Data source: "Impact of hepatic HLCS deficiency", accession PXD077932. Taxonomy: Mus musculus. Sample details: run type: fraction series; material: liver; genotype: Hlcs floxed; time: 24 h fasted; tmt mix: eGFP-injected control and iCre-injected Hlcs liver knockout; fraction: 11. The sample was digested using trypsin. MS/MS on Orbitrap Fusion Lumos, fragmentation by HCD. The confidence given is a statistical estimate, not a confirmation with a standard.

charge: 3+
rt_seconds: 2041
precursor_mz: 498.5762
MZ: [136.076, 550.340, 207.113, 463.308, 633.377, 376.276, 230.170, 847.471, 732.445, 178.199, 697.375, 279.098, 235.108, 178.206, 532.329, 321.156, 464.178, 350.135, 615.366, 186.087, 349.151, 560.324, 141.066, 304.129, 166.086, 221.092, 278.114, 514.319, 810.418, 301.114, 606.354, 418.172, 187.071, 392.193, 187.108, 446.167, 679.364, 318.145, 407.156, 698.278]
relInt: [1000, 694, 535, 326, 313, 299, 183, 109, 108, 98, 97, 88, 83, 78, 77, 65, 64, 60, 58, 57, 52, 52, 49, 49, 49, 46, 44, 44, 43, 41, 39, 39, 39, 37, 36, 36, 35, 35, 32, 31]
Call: AYGGAYDVM(ox)SSK(tmt) - near certain, 99%
Elemental formula: C62[13C]4H101N14[15N]O22S; Calculated monoisotopic mass: 1492.7071 Da; Precursor error: -0.2 ppm; Explained intensity: 83%; From protein: Propionyl-CoA carboxylase beta chain, mitochondrial (Pccb, Q99MN9); Protein positions: 436-447; Taxon: Mus musculus; Precursor neutral mass: 1492.707 Da
Fragment ions: 136.08: Y immonium, 186.09: int GGA, 207.11: a2, 221.09: int YG, 230.17: intact tag, 235.11: b2, 278.11: int YGG, 279.10: int YD, 321.16: a4, 349.15: b4, 350.14: int AYD, 376.28: y1, 407.16: int GAYD, 463.31: y2, 532.33: y3-H2O, 550.34: y3, 633.38: y4-CH4SO, 679.36: y4-H2O, 697.38: y4, 698.28: b7, 732.45: y5-CH4SO, 847.47: y6-CH4SO